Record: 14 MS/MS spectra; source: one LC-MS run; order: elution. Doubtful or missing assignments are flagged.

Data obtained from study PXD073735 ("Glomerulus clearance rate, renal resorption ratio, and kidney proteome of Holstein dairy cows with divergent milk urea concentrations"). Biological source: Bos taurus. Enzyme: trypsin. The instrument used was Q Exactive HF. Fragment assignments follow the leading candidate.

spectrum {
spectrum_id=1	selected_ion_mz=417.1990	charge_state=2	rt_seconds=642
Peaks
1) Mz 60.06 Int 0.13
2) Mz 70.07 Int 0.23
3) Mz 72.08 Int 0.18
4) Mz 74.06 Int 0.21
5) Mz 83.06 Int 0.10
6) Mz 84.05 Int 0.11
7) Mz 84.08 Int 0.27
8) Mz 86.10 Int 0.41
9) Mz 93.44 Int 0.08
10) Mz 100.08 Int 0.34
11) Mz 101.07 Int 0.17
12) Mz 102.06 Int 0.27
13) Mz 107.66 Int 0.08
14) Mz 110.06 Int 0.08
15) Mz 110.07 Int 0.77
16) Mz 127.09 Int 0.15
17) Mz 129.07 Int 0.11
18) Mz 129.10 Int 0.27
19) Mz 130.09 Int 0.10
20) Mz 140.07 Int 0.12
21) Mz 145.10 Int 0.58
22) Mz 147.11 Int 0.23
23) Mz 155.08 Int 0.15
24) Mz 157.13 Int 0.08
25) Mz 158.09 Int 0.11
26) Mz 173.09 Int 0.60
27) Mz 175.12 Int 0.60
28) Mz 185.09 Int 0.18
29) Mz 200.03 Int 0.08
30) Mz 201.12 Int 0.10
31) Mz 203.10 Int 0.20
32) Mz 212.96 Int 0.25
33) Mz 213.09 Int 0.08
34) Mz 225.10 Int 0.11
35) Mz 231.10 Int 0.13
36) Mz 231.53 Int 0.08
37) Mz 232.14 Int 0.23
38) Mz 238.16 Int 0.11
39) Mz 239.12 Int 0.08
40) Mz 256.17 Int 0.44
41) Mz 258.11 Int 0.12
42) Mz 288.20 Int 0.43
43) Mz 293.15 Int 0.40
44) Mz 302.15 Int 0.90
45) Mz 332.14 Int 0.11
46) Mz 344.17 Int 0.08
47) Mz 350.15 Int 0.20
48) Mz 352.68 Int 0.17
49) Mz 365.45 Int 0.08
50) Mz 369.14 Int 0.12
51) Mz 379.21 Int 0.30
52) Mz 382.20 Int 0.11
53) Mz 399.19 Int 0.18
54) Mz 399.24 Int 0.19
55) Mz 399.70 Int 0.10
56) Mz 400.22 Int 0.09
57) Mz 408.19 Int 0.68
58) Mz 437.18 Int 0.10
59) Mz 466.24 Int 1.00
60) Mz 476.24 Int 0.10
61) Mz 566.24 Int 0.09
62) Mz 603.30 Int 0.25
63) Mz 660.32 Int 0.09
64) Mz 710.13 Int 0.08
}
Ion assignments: 175.12: y1, 232.14: y2, 379.21: y3, 466.24: y4, 603.30: y5, 302.15: y5++, 352.68: y6++, 231.10: b2, 158.09: y1-NH3, 293.15: y5-H2O++, 213.09: b2-H2O, 350.15: b3-H2O, 437.18: b4-H2O, 102.06: a1, 203.10: a2, 408.19: parent-H2O++, 225.10: int. HS, 239.12: int. TH, 74.06: immonium T, 84.05: immonium E-H2O, 110.07: immonium H
Candidate peptides:
1. ETHSFGR: very likely, 95%
Modified residues: none | Intensity explained: 47%

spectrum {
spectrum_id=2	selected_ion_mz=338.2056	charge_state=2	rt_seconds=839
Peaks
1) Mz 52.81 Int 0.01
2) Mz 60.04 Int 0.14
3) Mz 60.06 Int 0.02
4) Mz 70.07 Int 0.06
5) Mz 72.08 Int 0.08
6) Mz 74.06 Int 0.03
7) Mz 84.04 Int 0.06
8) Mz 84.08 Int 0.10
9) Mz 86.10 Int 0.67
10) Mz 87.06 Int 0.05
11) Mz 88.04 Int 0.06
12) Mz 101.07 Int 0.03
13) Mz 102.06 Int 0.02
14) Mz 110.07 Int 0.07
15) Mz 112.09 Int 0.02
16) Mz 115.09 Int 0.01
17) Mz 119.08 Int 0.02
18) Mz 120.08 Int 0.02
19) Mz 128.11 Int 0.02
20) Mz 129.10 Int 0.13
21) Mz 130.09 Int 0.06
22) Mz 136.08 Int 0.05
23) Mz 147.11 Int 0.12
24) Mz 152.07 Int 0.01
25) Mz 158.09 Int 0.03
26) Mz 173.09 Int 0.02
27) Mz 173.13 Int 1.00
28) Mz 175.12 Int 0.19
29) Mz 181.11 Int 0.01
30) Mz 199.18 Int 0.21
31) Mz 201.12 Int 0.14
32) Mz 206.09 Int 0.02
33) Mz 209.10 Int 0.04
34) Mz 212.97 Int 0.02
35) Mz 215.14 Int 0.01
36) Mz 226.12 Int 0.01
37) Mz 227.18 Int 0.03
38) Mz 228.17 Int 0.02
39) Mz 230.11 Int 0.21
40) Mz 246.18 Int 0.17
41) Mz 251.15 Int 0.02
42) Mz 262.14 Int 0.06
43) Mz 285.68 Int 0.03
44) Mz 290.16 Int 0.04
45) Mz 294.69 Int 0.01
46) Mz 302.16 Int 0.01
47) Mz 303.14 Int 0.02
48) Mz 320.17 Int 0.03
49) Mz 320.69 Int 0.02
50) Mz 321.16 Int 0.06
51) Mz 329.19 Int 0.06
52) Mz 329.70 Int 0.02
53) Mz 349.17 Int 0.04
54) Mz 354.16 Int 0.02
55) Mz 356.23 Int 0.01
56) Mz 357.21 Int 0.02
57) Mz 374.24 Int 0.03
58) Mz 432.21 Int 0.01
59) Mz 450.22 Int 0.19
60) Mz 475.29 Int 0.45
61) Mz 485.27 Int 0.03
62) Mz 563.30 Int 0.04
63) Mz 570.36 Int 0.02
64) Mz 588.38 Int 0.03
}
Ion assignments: 147.11: y1, 246.18: y2, 475.29: y5, 588.38: y6, 294.69: y6++, 201.12: b2, 329.19: b4, 129.10: y1-H2O, 130.09: y1-NH3, 228.17: y2-H2O, 570.36: y6-H2O, 285.68: y6-H2O++, 60.04: a1, 173.13: a2, 329.70: parent-NH3++, 230.11: int. AGT, 72.08: immonium V, 74.06: immonium T, 84.08: immonium K-NH3, 86.10: immonium L/I
Candidate peptides:
1. SIAGTVK: toss-up, 60%
2. another sequence or form: toss-up, 40%

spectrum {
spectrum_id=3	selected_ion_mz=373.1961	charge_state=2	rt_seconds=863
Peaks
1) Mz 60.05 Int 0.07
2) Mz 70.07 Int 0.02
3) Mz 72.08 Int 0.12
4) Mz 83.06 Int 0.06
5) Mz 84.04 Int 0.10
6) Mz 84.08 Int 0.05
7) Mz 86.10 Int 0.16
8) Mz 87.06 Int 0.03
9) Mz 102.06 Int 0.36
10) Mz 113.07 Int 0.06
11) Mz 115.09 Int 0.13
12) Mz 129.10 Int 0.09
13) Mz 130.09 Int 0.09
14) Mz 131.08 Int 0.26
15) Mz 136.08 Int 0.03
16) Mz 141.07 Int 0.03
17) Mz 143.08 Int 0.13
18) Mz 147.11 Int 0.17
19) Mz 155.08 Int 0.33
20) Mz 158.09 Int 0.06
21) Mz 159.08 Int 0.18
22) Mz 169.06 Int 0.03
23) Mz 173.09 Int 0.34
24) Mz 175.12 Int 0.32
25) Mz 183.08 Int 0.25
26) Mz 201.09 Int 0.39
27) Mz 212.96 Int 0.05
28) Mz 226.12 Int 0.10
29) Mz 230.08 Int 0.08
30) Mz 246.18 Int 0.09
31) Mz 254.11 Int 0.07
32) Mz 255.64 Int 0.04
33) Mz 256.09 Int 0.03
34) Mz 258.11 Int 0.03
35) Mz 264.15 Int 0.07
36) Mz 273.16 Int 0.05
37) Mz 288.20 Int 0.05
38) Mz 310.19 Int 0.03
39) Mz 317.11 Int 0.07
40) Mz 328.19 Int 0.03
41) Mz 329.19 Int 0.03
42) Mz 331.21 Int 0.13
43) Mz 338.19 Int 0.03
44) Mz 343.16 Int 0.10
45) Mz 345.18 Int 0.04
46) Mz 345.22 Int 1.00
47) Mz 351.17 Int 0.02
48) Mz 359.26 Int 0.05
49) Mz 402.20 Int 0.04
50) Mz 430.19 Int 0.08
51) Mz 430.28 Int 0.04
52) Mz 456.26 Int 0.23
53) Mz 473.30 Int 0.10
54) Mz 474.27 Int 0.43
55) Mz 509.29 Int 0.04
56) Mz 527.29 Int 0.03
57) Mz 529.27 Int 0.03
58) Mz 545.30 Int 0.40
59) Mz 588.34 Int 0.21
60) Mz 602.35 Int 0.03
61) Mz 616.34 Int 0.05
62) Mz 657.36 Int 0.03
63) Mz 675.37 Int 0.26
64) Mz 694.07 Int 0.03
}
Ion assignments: 175.12: y1, 288.20: y2, 345.22: y3, 474.27: y4, 545.30: y5, 273.16: y5++, 616.34: y6, 201.09: b2, 158.09: y1-NH3, 328.19: y3-NH3, 456.26: y4-H2O, 264.15: y5-H2O++, 183.08: b2-H2O, 254.11: b3-H2O, 102.06: a1, 173.09: a2, 115.09: int. AA-CO, 143.08: int. AA, 258.11: int. AEG, 84.04: immonium E-H2O, 86.10: immonium L/I
Candidate peptides:
1. EAAEGLR: very likely, 95%
Modified residues: none | Intensity explained: 58%

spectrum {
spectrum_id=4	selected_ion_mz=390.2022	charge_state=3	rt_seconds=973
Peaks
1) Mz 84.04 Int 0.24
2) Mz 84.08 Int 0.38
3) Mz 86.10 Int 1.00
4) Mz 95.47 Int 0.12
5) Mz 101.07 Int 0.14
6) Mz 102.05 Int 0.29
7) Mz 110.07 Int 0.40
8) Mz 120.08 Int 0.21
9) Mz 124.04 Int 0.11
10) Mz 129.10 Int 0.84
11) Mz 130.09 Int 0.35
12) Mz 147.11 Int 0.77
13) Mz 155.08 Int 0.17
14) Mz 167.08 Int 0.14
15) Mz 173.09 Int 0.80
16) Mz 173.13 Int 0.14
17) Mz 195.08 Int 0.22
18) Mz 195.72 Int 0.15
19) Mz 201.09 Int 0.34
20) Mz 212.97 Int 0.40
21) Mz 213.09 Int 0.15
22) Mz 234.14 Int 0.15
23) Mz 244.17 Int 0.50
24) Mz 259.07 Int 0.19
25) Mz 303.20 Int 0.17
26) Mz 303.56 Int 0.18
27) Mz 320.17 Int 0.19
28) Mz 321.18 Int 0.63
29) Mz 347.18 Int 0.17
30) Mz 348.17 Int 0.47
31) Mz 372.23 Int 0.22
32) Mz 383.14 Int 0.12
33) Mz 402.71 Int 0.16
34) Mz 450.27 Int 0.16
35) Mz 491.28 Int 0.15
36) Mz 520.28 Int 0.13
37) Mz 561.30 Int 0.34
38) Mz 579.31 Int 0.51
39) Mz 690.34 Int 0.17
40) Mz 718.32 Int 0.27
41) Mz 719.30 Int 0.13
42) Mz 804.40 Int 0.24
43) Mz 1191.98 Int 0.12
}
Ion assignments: -
Candidate peptides: none found

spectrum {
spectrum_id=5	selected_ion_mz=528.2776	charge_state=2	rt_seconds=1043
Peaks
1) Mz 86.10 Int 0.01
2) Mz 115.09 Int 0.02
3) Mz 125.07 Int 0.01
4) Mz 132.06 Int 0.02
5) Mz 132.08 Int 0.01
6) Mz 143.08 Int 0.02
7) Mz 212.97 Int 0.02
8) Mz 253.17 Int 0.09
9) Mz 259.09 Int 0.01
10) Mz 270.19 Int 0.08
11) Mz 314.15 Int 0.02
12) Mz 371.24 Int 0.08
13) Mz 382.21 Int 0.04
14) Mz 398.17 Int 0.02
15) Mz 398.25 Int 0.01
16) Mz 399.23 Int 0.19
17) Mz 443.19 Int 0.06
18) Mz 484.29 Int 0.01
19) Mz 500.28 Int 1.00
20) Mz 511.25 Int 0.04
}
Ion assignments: -
Candidate peptides: none found

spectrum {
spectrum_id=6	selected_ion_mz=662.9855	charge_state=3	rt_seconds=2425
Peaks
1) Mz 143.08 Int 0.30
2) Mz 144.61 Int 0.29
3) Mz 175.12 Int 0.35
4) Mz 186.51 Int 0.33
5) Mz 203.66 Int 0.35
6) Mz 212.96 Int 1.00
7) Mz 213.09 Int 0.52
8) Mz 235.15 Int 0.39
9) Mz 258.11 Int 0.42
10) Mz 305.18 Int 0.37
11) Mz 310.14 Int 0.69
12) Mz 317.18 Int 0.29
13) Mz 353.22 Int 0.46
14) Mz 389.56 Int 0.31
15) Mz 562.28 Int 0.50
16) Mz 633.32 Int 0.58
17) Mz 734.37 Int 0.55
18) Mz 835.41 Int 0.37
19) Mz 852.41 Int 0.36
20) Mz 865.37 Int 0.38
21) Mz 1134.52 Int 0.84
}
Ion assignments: -
Candidate peptides: none found

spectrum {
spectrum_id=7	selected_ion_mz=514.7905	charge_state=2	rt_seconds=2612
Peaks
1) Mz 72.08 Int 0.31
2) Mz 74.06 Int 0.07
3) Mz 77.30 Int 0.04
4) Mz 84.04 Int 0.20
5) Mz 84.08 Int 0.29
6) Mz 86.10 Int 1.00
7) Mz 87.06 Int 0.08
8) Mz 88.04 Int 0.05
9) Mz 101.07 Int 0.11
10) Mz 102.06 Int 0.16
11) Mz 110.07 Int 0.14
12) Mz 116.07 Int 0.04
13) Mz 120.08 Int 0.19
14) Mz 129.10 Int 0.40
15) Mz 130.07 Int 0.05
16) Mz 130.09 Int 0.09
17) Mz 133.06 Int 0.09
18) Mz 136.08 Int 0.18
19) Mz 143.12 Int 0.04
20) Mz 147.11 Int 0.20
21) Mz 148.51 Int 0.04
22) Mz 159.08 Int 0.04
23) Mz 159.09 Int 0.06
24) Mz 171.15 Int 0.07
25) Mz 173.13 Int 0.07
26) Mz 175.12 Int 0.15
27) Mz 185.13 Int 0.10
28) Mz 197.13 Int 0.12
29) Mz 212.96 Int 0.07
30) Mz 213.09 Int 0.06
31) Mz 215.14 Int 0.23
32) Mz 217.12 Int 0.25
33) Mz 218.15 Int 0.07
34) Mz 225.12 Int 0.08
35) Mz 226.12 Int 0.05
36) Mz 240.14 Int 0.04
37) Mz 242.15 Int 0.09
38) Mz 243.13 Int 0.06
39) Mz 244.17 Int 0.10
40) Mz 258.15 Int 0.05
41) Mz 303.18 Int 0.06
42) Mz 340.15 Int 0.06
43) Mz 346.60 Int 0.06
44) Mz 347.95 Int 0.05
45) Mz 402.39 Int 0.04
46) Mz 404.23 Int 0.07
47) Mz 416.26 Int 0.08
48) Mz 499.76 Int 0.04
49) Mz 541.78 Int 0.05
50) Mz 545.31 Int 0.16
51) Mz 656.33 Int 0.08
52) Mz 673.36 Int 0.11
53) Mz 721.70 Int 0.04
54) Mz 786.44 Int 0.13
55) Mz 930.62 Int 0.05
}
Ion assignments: 175.12: y1, 303.18: y2, 416.26: y3, 545.31: y4, 673.36: y5, 786.44: y6, 243.13: b2, 656.33: y5-NH3, 225.12: b2-H2O, 102.06: a1, 215.14: a2, 84.04: immonium E-H2O, 86.10: immonium L/I, 101.07: immonium Q
Candidate peptides:
1. ELIQEIQR: likely, 80%
2. EILQEIQR: long shot, 15%

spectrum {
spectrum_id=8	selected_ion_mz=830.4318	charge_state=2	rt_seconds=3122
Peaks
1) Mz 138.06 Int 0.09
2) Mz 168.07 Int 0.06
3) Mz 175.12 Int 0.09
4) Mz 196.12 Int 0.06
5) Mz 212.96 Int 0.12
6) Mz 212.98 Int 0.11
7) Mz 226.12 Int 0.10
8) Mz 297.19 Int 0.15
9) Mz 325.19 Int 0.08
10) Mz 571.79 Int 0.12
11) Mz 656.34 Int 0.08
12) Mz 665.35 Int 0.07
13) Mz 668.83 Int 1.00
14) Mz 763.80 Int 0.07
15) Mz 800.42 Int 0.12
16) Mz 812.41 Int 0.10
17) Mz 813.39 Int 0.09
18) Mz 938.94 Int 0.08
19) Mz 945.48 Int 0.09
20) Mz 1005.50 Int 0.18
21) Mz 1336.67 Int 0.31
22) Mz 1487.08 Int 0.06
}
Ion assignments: -
Candidate peptides: none found

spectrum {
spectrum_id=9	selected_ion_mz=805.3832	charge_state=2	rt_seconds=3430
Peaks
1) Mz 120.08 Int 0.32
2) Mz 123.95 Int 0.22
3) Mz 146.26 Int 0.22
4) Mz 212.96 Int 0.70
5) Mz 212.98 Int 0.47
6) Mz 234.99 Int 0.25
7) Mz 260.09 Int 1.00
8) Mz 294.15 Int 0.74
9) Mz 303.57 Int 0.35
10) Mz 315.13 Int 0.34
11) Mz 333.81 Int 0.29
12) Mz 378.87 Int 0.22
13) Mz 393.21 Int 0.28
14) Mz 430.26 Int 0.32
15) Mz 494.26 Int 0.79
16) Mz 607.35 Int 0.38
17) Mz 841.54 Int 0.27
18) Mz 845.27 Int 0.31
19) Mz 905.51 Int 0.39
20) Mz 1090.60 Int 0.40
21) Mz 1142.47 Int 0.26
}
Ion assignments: -
Candidate peptides: no confident match

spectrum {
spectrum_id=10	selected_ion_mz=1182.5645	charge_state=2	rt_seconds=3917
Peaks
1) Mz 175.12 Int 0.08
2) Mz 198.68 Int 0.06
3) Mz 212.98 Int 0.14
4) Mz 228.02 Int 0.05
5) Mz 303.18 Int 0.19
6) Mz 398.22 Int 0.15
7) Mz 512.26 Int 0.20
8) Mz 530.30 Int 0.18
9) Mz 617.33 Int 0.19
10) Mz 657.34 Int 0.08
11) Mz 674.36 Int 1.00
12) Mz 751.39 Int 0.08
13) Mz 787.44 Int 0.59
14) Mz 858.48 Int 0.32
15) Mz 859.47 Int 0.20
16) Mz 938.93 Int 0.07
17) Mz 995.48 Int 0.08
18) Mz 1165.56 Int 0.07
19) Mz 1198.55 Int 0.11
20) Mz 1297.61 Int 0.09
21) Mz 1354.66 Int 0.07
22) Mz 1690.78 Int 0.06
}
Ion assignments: 175.12: y1, 674.36: y6, 787.44: y7, 858.48: y8, 1690.78: b14, 657.34: y6-NH3
Candidate peptides:
1. EDTGYTLYDYREALMIPASR: toss-up, 60%
2. another sequence or form: toss-up, 40%

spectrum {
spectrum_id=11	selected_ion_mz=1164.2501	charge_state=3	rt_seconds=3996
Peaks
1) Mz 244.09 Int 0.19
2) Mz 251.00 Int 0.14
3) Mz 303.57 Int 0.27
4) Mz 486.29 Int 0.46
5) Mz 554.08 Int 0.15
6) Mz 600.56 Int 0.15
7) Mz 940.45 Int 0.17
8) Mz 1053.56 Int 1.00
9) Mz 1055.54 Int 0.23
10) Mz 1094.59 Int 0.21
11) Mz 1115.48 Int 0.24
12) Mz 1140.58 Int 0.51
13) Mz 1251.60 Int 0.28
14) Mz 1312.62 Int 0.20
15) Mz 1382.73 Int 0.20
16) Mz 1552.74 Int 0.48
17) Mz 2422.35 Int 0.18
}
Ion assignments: -
Candidate peptides: no reliable match

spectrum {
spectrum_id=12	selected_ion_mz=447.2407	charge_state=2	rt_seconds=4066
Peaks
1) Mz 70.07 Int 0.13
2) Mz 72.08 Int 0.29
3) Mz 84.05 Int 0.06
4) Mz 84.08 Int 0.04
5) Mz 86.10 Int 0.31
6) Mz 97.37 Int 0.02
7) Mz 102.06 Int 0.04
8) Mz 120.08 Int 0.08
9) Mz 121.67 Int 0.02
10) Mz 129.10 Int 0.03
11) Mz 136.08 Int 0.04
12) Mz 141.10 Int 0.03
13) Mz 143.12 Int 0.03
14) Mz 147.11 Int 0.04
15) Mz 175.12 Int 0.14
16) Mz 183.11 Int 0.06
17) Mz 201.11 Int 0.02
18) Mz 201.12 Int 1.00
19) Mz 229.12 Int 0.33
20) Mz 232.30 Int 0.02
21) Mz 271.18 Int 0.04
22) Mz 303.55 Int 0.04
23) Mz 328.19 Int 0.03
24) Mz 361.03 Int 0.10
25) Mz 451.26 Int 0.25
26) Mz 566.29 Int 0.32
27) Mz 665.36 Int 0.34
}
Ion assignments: 175.12: y1, 451.26: y3, 566.29: y4, 665.36: y5, 229.12: b2, 328.19: b3, 271.18: y2-NH3, 201.12: a2, 72.08: immonium V, 86.10: immonium L/I, 136.08: immonium Y
Candidate peptides:
1. DLVDYLR: likely, 70%
2. another sequence or form: long shot, 30%

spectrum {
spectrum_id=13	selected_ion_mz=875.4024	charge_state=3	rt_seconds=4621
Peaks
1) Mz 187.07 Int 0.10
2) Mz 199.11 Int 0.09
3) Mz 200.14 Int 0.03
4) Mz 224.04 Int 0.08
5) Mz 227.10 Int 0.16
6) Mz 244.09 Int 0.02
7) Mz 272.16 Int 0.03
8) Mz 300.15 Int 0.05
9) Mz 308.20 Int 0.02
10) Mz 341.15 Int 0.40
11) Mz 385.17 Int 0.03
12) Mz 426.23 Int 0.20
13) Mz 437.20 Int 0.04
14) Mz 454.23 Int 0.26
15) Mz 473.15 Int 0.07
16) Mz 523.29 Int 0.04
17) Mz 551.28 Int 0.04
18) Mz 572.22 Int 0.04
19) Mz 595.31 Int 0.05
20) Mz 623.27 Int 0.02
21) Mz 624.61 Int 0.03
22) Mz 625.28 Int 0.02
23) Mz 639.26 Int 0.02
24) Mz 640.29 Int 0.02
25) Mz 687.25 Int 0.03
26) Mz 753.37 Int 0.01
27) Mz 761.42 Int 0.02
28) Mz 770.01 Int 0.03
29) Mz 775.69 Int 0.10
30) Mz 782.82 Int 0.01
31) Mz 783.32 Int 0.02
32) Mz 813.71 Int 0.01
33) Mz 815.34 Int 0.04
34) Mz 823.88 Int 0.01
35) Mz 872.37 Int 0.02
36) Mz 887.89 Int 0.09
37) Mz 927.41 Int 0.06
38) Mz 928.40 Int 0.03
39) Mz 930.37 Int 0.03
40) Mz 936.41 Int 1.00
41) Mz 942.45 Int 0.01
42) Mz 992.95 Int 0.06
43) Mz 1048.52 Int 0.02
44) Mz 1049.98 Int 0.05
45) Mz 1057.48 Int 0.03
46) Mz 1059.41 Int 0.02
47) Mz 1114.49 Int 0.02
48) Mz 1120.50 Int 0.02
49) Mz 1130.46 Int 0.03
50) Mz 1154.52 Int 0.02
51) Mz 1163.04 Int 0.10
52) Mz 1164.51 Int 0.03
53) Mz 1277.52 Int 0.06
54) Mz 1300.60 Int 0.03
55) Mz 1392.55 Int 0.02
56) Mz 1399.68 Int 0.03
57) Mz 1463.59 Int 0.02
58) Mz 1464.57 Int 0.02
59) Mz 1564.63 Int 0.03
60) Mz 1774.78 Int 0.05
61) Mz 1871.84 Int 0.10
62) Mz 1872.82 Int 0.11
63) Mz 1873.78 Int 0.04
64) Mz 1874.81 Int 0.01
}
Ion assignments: -
Candidate peptides: none found

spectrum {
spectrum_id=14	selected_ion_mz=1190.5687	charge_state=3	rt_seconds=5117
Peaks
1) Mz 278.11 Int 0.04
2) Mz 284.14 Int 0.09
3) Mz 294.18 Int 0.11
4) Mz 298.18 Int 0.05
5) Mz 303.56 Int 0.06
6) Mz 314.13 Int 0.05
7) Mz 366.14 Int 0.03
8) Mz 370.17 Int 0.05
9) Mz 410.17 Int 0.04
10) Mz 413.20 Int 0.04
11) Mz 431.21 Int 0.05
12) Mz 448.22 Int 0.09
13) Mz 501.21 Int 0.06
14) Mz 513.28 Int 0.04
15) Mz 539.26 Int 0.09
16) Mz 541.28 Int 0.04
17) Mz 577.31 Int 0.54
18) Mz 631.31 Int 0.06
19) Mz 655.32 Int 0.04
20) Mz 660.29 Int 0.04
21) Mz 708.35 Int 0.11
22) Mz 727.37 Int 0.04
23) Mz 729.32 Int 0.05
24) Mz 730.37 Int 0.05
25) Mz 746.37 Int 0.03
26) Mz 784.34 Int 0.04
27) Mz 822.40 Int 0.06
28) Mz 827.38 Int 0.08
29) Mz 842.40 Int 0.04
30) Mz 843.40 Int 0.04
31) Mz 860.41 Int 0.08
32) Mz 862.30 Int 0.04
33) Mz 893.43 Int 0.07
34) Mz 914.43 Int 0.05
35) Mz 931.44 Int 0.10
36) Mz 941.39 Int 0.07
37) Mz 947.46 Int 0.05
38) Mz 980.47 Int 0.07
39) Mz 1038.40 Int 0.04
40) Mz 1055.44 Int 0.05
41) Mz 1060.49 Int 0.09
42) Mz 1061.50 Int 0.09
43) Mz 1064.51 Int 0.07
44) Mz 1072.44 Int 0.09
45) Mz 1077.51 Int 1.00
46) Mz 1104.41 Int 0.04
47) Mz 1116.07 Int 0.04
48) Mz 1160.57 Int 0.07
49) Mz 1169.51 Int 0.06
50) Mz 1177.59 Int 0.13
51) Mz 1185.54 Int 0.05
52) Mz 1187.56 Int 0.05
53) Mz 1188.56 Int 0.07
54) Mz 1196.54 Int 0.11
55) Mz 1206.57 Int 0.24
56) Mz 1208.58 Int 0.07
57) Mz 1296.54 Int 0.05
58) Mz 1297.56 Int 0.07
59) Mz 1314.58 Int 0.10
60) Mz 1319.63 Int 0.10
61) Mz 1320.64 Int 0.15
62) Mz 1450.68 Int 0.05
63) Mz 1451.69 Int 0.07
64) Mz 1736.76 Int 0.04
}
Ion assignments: -
Candidate peptides: none found
Several fragments fit a peptide of similar m/z: IGYNPDTVAFVPISGWNGDDMLEPSANMPWFK (3+, m/z 1190.22): 294.18: y2, 448.22: b4, 577.31: y4, 660.29: b6, 822.40: y6, 860.41: b8, 893.43: y7, 1077.51: y9, 1177.59: b11, 1206.57: y10